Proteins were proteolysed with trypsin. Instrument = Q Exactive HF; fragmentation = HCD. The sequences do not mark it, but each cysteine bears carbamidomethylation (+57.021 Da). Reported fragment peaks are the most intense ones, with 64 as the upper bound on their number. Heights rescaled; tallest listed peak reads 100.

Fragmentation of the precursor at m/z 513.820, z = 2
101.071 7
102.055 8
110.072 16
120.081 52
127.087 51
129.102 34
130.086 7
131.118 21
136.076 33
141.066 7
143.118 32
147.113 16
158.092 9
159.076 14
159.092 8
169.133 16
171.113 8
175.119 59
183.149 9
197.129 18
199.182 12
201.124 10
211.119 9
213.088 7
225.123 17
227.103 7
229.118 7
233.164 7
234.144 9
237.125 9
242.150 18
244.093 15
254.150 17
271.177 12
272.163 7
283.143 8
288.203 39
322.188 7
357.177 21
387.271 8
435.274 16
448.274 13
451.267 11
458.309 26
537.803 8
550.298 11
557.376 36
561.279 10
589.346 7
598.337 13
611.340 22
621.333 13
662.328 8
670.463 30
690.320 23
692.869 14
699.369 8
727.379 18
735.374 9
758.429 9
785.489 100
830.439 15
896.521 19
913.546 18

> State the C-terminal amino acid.
That is arginine (R).

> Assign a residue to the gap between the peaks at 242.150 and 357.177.
Difference 115.027, in line with aspartate (D) (residue mass 115.027).

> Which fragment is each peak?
[(175.119, "y1"), (288.203, "y2"), (387.271, "y3"), (458.309, "y4"), (557.376, "y5"), (670.463, "y6"), (785.489, "y7"), (913.546, "y8"), (242.150, "b2"), (357.177, "b3"), (158.092, "y1-17"), (271.177, "y2-17"), (896.521, "y8-17"), (448.274, "y8-18^2"), (225.123, "b2-17"), (101.071, "Q immonium")]

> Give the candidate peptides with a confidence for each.
IQDIVAVLR (confident, 99%)